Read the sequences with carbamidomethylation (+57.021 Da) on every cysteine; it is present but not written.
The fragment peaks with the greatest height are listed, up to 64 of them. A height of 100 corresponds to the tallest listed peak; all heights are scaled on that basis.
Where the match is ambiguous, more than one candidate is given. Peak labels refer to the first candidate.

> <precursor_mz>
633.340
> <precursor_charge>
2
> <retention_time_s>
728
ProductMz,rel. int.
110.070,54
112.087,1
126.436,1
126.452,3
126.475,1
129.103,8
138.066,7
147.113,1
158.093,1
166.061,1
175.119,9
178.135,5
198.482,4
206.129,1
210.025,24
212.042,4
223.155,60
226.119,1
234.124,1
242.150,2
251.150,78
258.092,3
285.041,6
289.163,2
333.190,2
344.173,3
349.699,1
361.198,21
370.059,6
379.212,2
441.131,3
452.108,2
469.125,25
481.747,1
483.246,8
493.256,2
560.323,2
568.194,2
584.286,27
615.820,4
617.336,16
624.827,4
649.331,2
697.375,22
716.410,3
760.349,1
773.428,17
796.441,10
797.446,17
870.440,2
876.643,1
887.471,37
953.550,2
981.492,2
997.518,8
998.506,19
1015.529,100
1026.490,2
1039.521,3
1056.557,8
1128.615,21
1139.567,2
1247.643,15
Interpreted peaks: 110.070 = immonium H, 112.087 = immonium R-NH3, 158.093 = y(1)-NH3, 175.119 = y(1), 223.155 = a(2), 242.150 = internal LQ, 251.150 = b(2), 333.190 = y(3), 349.699 = y(7)-H2O^2+, 361.198 = b(3)-H2O, 379.212 = b(3), 493.256 = b(4), 560.323 = y(5), 617.336 = y(6), 624.827 = prec-NH3^2+, 716.410 = y(7), 773.428 = y(8), 870.440 = y(9)-NH3, 887.471 = y(9), 997.518 = y(10)-H2O, 998.506 = y(10)-NH3, 1015.529 = y(10), 1128.615 = y(11)
Putative peptide: HLQNGVGNLSAR
Assignment confidence: 0.99
Theoretical neutral mass: 1264.6636 Da; Bonds covered: 9 of 11; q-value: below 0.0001; Source protein: methionine--tRNA ligase (SMACR_02609, A0A8S9A0E8); Location: 164-175; Neutral mass: 1264.665 Da; Order not fixed by the main ion series: N8-L9, S10-A11

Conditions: Derived from Sordaria macrospora. The sample: strain: R19027 (wild type); genotype: wild type; genome: PRJNA391581; material: mycelium; time: 7 days; medium: BMM liquid medium; method: trypsin digestion, pH 8. The peptides result from digestion with trypsin.